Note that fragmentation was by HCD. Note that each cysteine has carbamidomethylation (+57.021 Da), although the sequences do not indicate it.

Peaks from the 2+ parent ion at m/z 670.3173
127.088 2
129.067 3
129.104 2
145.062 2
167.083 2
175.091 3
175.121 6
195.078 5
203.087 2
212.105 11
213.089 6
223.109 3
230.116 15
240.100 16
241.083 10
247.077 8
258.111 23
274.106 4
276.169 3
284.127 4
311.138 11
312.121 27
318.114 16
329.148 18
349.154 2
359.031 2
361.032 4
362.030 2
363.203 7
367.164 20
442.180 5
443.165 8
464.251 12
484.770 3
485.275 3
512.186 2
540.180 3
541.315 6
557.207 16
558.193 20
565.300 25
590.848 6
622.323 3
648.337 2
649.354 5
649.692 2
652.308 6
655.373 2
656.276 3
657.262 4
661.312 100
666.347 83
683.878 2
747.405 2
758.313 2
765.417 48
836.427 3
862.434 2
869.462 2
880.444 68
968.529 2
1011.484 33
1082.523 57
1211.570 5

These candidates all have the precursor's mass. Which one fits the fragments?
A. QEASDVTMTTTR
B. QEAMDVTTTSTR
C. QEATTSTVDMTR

B, QEAMDVTTTSTR.

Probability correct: 99%
Ion assignments: 175.121 -> y1 | 276.169 -> y2 | 363.203 -> y3 | 464.251 -> y4 | 565.300 -> y5 | 666.347 -> y6 | 765.417 -> y7 | 880.444 -> y8 | 1011.484 -> y9 | 1082.523 -> y10 | 1211.570 -> y11 | 258.111 -> b2 | 329.148 -> b3 | 648.337 -> y6-H2O | 747.405 -> y7-H2O | 862.434 -> y8-H2O | 240.100 -> b2-H2O | 241.083 -> b2-NH3 | 311.138 -> b3-H2O | 312.121 -> b3-NH3 | 442.180 -> b4-H2O | 443.165 -> b4-NH3 | 557.207 -> b5-H2O | 558.193 -> b5-NH3 | 656.276 -> b6-H2O | 657.262 -> b6-NH3 | 758.313 -> b7-NH3 | 230.116 -> a2 | 661.312 -> parent-H2O^2+ | 175.091 -> internal AM-CO | 203.087 -> internal AM | 247.077 -> internal MD | 318.114 -> internal AMD